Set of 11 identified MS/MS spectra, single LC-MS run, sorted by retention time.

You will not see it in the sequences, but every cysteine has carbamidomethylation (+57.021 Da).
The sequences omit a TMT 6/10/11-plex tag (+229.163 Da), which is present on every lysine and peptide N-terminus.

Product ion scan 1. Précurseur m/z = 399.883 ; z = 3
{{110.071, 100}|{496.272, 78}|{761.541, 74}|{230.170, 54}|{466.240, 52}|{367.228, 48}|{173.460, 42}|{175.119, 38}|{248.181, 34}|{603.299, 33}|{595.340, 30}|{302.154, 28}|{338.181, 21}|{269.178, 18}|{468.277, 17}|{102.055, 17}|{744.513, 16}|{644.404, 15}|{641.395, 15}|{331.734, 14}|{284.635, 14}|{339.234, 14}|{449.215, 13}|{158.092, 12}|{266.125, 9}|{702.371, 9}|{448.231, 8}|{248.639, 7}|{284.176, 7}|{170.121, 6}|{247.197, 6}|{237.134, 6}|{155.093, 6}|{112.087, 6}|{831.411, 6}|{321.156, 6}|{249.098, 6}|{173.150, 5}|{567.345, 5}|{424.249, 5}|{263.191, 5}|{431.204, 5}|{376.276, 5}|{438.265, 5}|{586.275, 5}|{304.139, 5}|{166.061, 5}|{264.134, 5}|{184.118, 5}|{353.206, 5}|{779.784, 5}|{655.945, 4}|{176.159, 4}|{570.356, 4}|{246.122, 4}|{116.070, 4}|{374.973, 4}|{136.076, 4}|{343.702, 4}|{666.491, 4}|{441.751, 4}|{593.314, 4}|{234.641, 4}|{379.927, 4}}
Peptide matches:
  HEVHQYR	0.99
Elemental formula: C50[13C]4H81N16[15N]O14
Assigned peaks: 102.055 imm. E | 110.071 imm. H | 112.087 imm. R-17 | 136.076 imm. Y | 158.092 y1-17 | 175.119 y1 | 184.118 b1^2 | 230.170 tag ion | 237.134 internal VH | 248.639 b2^2 | 266.125 internal HQ | 302.154 y4^2 | 321.156 y2-17 | 338.181 y2 | 339.234 a1 | 367.228 b1 | 448.231 y3-18 | 449.215 y3-17 | 466.240 y3 | 468.277 a2 | 496.272 b2 | 567.345 a3 | 586.275 y4-17 | 595.340 b3 | 603.299 y4 | 702.371 y5 | 831.411 y6

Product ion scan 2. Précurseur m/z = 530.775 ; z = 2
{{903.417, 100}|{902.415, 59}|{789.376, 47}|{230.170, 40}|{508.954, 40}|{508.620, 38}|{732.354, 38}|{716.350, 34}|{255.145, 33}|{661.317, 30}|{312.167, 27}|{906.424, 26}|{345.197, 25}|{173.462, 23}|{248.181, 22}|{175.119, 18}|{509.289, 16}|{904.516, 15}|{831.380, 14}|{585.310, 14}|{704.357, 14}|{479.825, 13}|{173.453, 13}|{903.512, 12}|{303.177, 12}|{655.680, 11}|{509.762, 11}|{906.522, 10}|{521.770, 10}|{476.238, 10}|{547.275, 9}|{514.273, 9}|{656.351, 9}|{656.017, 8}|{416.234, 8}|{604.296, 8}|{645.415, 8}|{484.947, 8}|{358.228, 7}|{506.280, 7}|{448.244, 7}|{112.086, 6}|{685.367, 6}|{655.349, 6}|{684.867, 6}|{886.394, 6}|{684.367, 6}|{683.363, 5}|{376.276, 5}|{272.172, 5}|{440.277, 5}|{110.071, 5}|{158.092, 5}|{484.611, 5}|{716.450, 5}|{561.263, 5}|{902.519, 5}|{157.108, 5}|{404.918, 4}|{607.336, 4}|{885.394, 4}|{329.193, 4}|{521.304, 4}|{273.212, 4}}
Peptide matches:
  DMAGGAGPR	0.99
Elemental formula: C40[13C]4H74N13[15N]O14S
Assigned peaks: 112.086 imm. R-17 | 157.108 y1-18 | 158.092 y1-17 | 175.119 y1 | 230.170 tag ion | 255.145 y2-17 | 272.172 y2 | 312.167 y3-17 | 329.193 y3 | 345.197 b1 | 448.244 a2 | 476.238 b2 | 514.273 y6 | 521.770 parent-18^2 | 547.275 b3 | 585.310 y7 | 604.296 b4 | 661.317 b5 | 704.357 a6 | 716.350 y8 | 732.354 b6 | 789.376 b7

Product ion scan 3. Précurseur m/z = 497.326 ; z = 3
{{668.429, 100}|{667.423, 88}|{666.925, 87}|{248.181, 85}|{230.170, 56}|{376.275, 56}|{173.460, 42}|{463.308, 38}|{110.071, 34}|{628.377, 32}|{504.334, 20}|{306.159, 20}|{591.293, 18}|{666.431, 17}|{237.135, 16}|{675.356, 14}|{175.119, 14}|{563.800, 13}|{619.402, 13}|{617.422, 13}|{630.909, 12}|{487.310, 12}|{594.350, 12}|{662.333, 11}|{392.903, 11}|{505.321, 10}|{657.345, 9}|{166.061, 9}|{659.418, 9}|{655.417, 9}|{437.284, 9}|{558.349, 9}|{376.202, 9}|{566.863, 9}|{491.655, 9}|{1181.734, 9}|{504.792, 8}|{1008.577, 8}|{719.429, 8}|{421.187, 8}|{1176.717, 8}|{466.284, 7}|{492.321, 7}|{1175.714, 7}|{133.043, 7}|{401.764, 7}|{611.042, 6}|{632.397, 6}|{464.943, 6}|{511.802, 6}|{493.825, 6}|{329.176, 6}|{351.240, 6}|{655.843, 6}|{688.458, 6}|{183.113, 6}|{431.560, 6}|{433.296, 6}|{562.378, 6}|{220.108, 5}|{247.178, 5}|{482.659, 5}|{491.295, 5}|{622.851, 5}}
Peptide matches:
  NKTALQK	0.90
Elemental formula: C58[13C]12H123N14[15N]3O17
Assigned peaks: 230.170 tag ion | 351.240 b2^2 | 376.275 y1 | 401.764 b3^2 | 437.284 b4^2 | 487.310 y2-17 | 491.655 parent-17^3 | 493.825 b5^2 | 504.334 y2 | 617.422 y3 | 688.458 y4

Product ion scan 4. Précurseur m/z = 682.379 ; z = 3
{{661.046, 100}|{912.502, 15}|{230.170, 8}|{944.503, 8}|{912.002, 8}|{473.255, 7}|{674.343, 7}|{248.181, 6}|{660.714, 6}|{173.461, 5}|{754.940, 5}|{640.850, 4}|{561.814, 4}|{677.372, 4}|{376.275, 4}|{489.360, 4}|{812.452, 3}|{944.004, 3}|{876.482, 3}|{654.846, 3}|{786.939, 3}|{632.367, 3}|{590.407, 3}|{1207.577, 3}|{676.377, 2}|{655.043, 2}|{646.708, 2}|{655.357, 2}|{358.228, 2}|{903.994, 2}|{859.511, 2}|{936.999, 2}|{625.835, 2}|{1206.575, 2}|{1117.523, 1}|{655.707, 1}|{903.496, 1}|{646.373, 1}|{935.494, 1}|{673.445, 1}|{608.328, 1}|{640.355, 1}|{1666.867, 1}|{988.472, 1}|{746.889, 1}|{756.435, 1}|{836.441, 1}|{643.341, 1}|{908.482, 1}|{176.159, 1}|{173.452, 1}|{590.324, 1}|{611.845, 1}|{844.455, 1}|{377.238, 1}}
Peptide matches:
  QDYKEGEM[+15.9949]TLK	0.90
Elemental formula: C81[13C]12H152N17[15N]3O28S
Assigned peaks: 230.170 tag ion | 358.228 b1 | 376.275 y1 | 473.255 b2 | 489.360 y2 | 561.814 b5^2 | 590.324 b6^2 | 590.407 y3 | 608.328 a3 | 654.846 b7^2 | 661.046 parent-64^3 | 673.445 y4-64 | 676.377 parent-18^3 | 754.940 y9-64^2 | 786.939 y9^2 | 812.452 y10-64^2 | 844.455 y10^2 | 859.511 y6-64

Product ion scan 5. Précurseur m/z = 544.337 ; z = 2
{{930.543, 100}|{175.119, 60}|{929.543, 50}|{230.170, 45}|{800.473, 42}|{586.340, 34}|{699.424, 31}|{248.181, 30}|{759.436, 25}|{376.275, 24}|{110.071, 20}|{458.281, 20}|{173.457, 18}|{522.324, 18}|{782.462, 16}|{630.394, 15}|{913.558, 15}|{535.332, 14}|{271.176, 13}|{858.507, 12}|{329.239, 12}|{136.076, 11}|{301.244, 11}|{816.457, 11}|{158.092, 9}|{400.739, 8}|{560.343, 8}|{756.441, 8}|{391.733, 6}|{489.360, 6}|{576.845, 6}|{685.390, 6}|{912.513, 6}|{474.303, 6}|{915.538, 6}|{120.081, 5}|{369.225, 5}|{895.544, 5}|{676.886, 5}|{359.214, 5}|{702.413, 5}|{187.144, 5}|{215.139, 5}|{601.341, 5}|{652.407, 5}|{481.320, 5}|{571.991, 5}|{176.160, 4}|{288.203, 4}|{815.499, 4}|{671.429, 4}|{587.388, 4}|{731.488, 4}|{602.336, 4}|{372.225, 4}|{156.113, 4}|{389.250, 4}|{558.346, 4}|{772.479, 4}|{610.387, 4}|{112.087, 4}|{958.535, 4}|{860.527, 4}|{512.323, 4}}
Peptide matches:
  VEQLTLR	0.99
Elemental formula: C45[13C]4H87N12[15N]O14
Assigned peaks: 112.087 imm. R-17 | 158.092 y1-17 | 175.119 y1 | 230.170 tag ion | 271.176 y2-17 | 288.203 y2 | 301.244 a1 | 329.239 b1 | 372.225 y3-17 | 389.250 y3 | 458.281 b2 | 535.332 parent-18^2 | 558.346 a3 | 586.340 b3 | 630.394 y5 | 671.429 a4 | 699.424 b4 | 759.436 y6 | 772.479 a5 | 782.462 b5-18 | 800.473 b5 | 895.544 b6-18 | 913.558 b6

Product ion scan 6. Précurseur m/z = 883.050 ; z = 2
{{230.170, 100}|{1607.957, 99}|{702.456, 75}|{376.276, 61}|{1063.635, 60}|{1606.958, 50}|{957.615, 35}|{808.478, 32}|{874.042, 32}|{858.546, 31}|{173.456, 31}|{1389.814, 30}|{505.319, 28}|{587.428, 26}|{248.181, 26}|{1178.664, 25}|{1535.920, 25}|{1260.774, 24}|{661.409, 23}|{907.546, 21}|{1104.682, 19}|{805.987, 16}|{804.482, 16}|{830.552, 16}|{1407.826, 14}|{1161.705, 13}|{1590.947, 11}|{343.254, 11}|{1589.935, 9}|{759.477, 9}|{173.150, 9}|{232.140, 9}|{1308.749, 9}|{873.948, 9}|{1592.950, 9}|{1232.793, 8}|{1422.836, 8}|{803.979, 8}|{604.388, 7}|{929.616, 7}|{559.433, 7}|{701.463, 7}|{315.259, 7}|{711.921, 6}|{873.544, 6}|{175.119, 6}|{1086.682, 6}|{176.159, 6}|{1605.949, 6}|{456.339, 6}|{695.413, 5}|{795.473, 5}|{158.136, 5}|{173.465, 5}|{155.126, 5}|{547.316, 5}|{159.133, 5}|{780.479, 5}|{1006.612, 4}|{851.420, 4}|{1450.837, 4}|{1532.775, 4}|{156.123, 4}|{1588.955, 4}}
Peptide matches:
  IGKENFIEK	0.90
Elemental formula: C73[13C]12H140N15[15N]3O21
Assigned peaks: 230.170 tag ion | 315.259 a1 | 343.254 b1 | 376.276 y1 | 505.319 y2 | 695.413 b8^2 | 711.921 y8^2 | 874.042 parent-18^2 | 1260.774 b7 | 1389.814 b8 | 1422.836 y8

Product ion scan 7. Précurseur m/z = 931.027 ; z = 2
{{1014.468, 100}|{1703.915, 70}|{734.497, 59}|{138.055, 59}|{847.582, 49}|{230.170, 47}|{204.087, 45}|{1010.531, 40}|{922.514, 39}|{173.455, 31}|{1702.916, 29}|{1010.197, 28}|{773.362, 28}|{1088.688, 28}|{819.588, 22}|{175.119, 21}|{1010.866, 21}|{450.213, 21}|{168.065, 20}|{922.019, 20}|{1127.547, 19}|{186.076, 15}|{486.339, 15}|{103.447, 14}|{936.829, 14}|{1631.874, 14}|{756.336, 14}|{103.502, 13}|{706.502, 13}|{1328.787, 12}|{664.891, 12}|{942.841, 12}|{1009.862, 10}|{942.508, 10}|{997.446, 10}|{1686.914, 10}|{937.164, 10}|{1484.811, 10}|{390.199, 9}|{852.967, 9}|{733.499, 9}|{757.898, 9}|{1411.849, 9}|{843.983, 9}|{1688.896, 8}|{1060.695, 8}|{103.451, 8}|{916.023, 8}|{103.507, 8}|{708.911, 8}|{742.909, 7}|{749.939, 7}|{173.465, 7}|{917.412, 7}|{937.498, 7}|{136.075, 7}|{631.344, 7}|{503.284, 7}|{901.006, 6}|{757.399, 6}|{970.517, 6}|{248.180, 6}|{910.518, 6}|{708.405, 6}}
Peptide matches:
  FKIPGSPPESMGR	0.99
Elemental formula: C78[13C]8H139N19[15N]2O22S
Assigned peaks: 175.119 y1 | 230.170 tag ion | 450.213 y4 | 706.502 a2 | 734.497 b2 | 742.909 y12^2 | 749.939 b10^2 | 756.336 y7-17 | 773.362 y7 | 819.588 a3 | 847.582 b3 | 917.412 y9 | 922.019 parent-18^2 | 922.514 parent-17^2 | 997.446 y10-17 | 1014.468 y10 | 1060.695 a6 | 1088.688 b6 | 1127.547 y11 | 1411.849 b9 | 1484.811 y12

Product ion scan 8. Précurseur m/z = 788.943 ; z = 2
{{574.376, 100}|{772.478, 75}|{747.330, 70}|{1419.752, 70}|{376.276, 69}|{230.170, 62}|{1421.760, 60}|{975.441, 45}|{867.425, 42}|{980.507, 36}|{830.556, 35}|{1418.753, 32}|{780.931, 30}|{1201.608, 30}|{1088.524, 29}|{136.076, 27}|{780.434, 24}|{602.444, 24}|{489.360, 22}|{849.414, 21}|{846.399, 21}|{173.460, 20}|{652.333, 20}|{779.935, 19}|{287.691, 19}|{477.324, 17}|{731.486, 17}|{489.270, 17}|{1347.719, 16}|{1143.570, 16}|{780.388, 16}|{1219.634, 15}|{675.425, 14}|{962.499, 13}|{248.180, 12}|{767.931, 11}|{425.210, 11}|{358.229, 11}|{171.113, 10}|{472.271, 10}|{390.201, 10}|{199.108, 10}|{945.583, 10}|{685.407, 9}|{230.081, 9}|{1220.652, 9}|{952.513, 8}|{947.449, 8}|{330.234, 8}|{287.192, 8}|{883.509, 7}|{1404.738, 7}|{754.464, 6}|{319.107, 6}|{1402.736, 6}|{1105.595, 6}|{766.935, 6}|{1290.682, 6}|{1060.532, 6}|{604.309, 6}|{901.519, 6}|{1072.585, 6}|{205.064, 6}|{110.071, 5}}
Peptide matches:
  GANCDVELLK	0.99
Elemental formula: C62[13C]8H119N15[15N]2O21S
Assigned peaks: 230.170 tag ion | 287.192 b1 | 330.234 a2 | 358.229 b2 | 376.276 y1 | 472.271 b3 | 489.360 y2 | 602.444 y3 | 731.486 y4 | 747.330 b5 | 779.935 parent-18^2 | 780.434 parent-17^2 | 780.931 parent-17^2 isotope | 830.556 y5 | 846.399 b6 | 945.583 y6 | 947.449 a7 | 975.441 b7 | 1060.532 a8 | 1088.524 b8 | 1201.608 b9 | 1290.682 y9

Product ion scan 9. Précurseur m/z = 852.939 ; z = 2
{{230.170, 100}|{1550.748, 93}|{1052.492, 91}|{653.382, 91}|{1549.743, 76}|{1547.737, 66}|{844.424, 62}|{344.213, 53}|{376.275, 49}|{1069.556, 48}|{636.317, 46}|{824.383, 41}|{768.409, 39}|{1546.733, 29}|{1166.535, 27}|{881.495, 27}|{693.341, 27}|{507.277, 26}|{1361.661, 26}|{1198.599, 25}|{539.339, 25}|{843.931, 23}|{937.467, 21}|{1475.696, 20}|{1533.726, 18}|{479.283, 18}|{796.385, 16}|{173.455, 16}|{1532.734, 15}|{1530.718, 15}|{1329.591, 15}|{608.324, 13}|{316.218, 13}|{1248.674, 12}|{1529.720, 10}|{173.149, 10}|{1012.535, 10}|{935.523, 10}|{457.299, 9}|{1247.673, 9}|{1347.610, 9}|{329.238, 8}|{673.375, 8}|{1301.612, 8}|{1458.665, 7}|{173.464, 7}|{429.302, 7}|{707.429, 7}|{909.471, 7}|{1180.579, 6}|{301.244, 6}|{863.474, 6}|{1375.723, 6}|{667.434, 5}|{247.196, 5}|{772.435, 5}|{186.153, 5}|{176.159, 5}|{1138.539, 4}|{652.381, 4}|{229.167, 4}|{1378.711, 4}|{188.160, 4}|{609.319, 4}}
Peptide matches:
  NYEGMIDNYK	0.99
Elemental formula: C70[13C]8H119N15[15N]2O23S
Assigned peaks: 230.170 tag ion | 316.218 a1 | 344.213 b1 | 376.275 y1 | 479.283 a2 | 507.277 b2 | 539.339 y2 | 608.324 a3 | 636.317 b3 | 653.382 y3 | 693.341 b4 | 768.409 y4 | 796.385 a5 | 824.383 b5 | 843.931 parent-18^2 | 844.424 parent-17^2 | 881.495 y5 | 909.471 a6 | 937.467 b6 | 1012.535 y6 | 1052.492 b7 | 1069.556 y7 | 1138.539 a8 | 1166.535 b8 | 1180.579 y8-18 | 1198.599 y8 | 1301.612 a9 | 1329.591 b9 | 1361.661 y9

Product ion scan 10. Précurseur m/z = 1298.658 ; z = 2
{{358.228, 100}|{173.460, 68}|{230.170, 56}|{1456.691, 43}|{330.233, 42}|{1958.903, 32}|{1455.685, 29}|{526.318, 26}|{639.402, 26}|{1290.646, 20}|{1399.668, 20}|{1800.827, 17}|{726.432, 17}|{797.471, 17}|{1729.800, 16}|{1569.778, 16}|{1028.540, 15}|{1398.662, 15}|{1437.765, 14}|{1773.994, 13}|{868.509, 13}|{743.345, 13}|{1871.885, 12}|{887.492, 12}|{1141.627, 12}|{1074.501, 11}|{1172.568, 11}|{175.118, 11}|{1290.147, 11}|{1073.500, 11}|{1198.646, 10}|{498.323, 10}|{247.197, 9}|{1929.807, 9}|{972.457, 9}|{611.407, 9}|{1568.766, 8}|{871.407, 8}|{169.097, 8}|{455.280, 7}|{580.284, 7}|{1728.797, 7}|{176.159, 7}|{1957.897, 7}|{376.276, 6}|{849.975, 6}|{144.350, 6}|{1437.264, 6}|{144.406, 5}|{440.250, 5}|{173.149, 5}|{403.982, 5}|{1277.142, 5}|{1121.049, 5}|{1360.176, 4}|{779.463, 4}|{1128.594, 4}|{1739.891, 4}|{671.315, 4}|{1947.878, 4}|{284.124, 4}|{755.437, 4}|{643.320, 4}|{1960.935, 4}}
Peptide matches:
  QPALSAACLGPEVTTQYGGQYR	0.99
Elemental formula: C110[13C]4H179N30[15N]O36S
Assigned peaks: 169.097 internal PA | 175.118 y1 | 230.170 tag ion | 284.124 internal GPE | 330.233 a1 | 358.228 b1 | 440.250 internal PALSA | 455.280 b2 | 498.323 a3 | 526.318 b3 | 580.284 y5 | 611.407 a4 | 639.402 b4 | 726.432 b5 | 743.345 y6 | 779.463 b6-18 | 797.471 b6 | 868.509 b7 | 871.407 y7 | 972.457 y8 | 1028.540 b8 | 1073.500 y9 | 1074.501 y9 isotope | 1141.627 b9 | 1172.568 y10 | 1198.646 b10 | 1290.147 parent-17^2 | 1290.646 parent-17^2 isotope | 1398.662 y12 | 1399.668 y12 isotope | 1455.685 y13 | 1456.691 y13 isotope | 1568.766 y14 | 1728.797 y15 | 1957.897 y18

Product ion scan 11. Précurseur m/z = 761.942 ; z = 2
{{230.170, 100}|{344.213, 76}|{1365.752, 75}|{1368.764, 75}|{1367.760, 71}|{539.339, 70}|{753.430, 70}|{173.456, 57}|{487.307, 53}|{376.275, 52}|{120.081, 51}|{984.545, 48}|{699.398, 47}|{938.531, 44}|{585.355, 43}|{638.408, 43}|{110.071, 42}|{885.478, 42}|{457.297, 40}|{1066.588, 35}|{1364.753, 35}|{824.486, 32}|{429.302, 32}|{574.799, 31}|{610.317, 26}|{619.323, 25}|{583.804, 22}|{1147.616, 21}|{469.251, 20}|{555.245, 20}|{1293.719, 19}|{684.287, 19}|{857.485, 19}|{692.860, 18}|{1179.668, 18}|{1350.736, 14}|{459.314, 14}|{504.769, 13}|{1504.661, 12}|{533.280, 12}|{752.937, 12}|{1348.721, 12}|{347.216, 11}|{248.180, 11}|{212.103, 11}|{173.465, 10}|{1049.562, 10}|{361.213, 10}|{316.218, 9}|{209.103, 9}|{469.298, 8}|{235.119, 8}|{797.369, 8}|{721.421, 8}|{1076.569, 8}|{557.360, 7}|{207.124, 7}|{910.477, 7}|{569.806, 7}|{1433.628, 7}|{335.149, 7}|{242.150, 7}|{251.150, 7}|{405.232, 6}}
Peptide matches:
  NIQNWVYK	0.99
Elemental formula: C66[13C]8H113N15[15N]2O17
Assigned peaks: 230.170 tag ion | 242.150 internal IQ | 316.218 a1 | 344.213 b1 | 376.275 y1 | 429.302 a2 | 457.297 b2 | 539.339 y2 | 557.360 a3 | 585.355 b3 | 638.408 y3 | 699.398 b4 | 752.937 parent-18^2 | 753.430 parent-17^2 | 824.486 y4 | 857.485 a5 | 885.478 b5 | 938.531 y5 | 984.545 b6 | 1049.562 y6-17 | 1066.588 y6 | 1147.616 b7 | 1179.668 y7

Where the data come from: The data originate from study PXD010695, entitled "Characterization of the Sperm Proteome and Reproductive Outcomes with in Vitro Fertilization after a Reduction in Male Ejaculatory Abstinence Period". Source species: Homo sapiens. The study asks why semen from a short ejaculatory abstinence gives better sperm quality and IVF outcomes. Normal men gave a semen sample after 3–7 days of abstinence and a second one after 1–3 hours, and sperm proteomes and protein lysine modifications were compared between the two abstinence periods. Digestion: trypsin. Note that the data were acquired on Orbitrap Fusion with HCD fragmentation.